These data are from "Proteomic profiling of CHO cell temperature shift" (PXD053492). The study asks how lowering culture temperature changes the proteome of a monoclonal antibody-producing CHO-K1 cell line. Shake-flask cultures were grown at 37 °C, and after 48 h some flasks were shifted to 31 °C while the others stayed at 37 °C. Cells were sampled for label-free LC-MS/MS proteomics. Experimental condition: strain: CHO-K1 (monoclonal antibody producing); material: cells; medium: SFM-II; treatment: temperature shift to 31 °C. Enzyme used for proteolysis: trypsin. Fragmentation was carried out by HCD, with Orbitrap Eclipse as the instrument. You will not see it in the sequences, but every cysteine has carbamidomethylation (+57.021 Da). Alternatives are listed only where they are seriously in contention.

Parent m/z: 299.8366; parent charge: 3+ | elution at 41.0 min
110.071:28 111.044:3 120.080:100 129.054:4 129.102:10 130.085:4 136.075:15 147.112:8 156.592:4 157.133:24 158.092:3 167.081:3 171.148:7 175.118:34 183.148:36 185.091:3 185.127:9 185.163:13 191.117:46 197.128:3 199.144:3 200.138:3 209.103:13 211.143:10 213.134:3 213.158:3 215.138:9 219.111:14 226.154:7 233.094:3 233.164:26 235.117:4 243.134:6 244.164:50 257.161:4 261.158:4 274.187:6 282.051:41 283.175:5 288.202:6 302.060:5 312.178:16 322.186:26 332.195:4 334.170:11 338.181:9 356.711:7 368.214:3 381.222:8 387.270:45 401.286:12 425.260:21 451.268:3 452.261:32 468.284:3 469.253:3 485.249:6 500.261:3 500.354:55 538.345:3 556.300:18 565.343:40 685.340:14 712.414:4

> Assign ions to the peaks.
y1 = 175.118, immonium H = 110.071, y3 = 425.260, y4 = 556.300, y2 = 312.178, y5 = 685.340, a2 = 185.163, y5-H2O++ = 334.170, y2++ = 156.592, y3++ = 213.134, y1-NH3 = 158.092, b2 = 213.158

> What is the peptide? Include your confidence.
VIEMLHR
Probability correct: 99%
Probably mixed in: LAFIAHPK (3+), giving y1 = 147.112, b2 = 185.127, y2 = 244.164, b3 = 332.195, y3 = 381.222, y4 = 452.261, y5 = 565.343, y6 = 712.414